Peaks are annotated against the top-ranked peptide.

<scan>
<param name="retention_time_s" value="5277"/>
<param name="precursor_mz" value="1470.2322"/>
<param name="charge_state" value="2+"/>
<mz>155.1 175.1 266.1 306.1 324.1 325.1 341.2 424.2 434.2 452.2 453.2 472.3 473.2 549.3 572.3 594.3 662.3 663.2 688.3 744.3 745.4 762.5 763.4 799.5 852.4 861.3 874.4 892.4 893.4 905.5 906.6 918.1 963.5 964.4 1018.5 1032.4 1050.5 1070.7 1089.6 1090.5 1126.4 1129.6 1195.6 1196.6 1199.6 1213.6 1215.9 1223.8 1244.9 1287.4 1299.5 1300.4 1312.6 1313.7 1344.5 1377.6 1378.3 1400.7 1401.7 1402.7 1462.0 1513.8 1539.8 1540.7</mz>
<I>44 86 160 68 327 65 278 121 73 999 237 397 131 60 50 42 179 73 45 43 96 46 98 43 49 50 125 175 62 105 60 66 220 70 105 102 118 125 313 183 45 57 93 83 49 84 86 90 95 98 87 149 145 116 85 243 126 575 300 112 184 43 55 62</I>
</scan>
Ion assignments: y1 (175.1), y4 (472.3), y6 (688.3), y8 (905.5), y9 (1018.5), y10 (1089.6), y13 (1400.7), y14 (1513.8), y23^2 (1244.9), y25^2 (1377.6), b3 (324.1), b4 (452.2), b5 (549.3), b6 (662.3), b7 (763.4), b8 (892.4), b9 (963.5), b10 (1050.5), b11 (1213.6), b12 (1312.6), b14 (1539.8), b3-H2O (306.1), b4-H2O (434.2), b7-H2O (745.4), b8-H2O (874.4), b10-H2O (1032.4), b11-H2O (1195.6), a4 (424.2), b4+i (453.2), y4+i (473.2), b6+i (663.2), b8+i (893.4), y8+i (906.6), b9+i (964.4), y10+i (1090.5), b12+i (1313.7), y13+i (1401.7), b14+i (1540.7)
Top candidate: ADHQPLTEASYVNLPTIALCNTDSPLR
Match probability: 99%
Modifications: none
Chemical formula: C127H203N35O43S
Matched intensity: 74%
Bond coverage: 19 of 26
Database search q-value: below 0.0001
Source protein: Small ribosomal subunit protein uS2 (Rpsa, P14206)
Protein positions: 129-155
Precursor neutral mass: 2938.450 Da
Order not shown by the fragments: A1-D2, P15-I17, C20-N21, T22-D23, S24-L26

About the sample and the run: Taxon: Mus musculus. Experimental condition: strain: TX1072 female embryonic stem cell line or derived clone; material: embryonic stem cell nuclear extract; extract: anti-FLAG immunoprecipitation, on-bead digest. The protein sample was treated with trypsin for digestion. MS2 spectra: HCD, acquired on Orbitrap Fusion. Fragments were measured at unit resolution, so match them within 0.5 m/z.